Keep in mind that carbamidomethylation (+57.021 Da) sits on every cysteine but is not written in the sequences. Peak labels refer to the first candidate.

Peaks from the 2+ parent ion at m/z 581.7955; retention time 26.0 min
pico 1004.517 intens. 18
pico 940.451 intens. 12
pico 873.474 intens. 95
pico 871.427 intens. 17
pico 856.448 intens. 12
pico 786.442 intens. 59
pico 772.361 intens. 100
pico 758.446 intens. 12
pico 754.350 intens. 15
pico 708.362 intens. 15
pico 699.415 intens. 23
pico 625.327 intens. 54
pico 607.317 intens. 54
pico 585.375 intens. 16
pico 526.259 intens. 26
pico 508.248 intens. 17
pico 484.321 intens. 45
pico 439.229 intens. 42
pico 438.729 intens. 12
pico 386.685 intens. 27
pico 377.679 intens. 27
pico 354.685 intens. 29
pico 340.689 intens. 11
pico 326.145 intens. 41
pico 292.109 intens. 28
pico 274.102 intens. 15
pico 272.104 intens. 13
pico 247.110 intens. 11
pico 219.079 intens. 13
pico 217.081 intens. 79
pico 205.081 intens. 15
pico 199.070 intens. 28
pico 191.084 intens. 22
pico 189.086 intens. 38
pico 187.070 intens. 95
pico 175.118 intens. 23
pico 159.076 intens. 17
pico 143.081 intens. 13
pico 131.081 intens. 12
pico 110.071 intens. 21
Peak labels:
175.12	y1
484.32	y4
699.42	y6
786.44	y7
873.47	y8
1004.52	y9
159.08	b2
856.45	y8-NH3
272.10	b3-H2O
131.08	a2
Peptide call: ASMSSNTPLVR
ID confidence: confident
Runners-up: none
Modified residues: none; Chemical formula: C47H83N15O17S; Precursor mass error: -4.1 ppm; Matched intensity: 26%; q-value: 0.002; Protein: Fibroblast growth factor receptor 3 (FGFR3, P22607); Species: Homo sapiens; Observed mass: 1161.576 Da; Termini: one end was not made by the enzyme

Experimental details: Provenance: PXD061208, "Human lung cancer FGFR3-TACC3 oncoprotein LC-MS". Sample from Homo sapiens. Experimental condition: strain: A549; material: cell lysate immunoprecipitate; extract: anti-FLAG immunoprecipitation. Proteins were cut into peptides with trypsin. Instrument: Orbitrap Exploris 480 (fragmentation by HCD).